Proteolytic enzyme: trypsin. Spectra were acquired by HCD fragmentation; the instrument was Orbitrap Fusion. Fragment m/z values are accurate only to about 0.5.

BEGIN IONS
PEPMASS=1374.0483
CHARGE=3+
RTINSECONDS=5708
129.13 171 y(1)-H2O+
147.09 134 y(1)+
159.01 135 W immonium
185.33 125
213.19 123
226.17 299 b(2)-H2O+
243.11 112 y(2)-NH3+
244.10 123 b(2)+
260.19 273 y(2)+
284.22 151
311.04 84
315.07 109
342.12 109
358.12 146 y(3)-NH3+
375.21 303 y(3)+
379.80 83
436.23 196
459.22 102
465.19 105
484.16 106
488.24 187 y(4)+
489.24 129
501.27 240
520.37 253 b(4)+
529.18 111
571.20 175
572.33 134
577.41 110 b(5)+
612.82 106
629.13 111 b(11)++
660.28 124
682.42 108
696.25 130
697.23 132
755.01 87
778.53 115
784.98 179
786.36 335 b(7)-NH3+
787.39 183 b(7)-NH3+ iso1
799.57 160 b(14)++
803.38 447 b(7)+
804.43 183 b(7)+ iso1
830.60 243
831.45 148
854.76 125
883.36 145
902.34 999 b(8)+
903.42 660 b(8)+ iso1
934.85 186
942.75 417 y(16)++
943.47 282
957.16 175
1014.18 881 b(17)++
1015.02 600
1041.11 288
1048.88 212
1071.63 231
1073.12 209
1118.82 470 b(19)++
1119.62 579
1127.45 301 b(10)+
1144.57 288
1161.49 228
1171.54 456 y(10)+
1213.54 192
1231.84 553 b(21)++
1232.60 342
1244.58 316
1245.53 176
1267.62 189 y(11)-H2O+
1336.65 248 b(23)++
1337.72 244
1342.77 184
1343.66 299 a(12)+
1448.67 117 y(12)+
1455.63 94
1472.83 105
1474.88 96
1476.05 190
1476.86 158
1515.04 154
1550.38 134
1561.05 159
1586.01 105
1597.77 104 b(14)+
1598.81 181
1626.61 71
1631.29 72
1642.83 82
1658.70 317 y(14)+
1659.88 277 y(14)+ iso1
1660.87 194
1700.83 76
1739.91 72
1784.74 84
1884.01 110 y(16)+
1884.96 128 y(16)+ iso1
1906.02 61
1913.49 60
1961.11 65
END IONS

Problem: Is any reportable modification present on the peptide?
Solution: Nope.

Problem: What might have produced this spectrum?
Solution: SRYIGPEVPKEDLIWQDPLPQPIYNPTEQDIIDLK - 99%

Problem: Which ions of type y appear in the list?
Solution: y1, y2, y3, y4, y10, y12, y14 and y16.

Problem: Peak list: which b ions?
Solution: b2, b4, b5, b7, b8, b10, b11, b14, b17, b19, b21 and b23.